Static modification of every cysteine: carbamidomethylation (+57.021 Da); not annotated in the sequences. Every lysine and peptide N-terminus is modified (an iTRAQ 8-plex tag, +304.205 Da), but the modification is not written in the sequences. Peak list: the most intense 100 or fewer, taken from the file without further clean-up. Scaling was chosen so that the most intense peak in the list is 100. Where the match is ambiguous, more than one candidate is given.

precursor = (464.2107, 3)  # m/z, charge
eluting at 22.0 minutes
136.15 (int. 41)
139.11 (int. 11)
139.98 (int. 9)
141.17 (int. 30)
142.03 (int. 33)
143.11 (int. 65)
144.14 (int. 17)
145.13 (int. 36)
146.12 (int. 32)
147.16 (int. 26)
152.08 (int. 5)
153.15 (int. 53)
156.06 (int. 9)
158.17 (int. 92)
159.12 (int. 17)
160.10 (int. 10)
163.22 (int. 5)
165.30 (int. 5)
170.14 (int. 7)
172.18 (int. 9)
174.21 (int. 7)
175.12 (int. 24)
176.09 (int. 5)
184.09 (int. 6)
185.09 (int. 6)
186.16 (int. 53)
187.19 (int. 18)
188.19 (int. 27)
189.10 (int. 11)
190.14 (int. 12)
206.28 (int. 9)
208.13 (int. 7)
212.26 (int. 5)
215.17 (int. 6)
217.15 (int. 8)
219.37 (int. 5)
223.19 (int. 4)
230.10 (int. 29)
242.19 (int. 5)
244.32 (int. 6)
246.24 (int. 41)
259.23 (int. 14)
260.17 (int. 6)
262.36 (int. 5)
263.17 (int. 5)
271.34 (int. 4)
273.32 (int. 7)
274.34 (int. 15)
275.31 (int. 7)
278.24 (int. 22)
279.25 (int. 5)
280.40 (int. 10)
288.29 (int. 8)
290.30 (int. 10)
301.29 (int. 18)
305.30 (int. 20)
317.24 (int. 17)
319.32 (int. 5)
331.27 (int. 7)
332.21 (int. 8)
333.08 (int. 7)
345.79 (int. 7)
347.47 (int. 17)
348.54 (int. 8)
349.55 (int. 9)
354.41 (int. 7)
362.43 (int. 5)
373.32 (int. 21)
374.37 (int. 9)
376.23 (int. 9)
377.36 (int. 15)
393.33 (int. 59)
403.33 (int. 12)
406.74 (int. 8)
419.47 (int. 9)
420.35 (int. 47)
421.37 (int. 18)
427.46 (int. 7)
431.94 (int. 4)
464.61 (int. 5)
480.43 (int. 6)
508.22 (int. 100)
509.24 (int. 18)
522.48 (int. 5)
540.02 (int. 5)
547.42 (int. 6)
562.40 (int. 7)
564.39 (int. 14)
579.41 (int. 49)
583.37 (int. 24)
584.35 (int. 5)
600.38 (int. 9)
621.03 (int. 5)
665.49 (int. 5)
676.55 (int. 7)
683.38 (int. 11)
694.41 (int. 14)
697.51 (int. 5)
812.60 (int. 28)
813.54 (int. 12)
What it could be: {"DYNDADM(ox)AR": "very high"}
Theoretical neutral mass: 1389.6137 Da | Mass error: -2.5 ppm | Backbone bonds with an ion: 8 of 8 | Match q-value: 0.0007 | Protein match: LRP chaperone MESD (Mesd, Q5U2R7)
Marked peaks:
y1 +R	175.12
y2 +A	246.24
y3 +M(ox)	393.33
y4 +D	508.22
y5 +A	579.41
y5^2	290.30
y6 +D	694.41
b1 +D	420.35
b2 +Y	583.37
b3 +N	697.51
b4 +D	812.60
y3-NH3	376.23
Y immonium	136.15
b1 iso1	421.37
y4 iso1	509.24
b2 iso1	584.35
b4 iso1	813.54

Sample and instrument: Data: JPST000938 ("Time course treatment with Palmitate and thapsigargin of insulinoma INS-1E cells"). organism=Rattus rattus. Conditions of this sample: material: INS-1E insulinoma cells; strain: INS-1E. For digestion, trypsin was used. Run on LTQ Orbitrap Velos, fragmented with CID. Fragment m/z values are accurate only to about 0.5.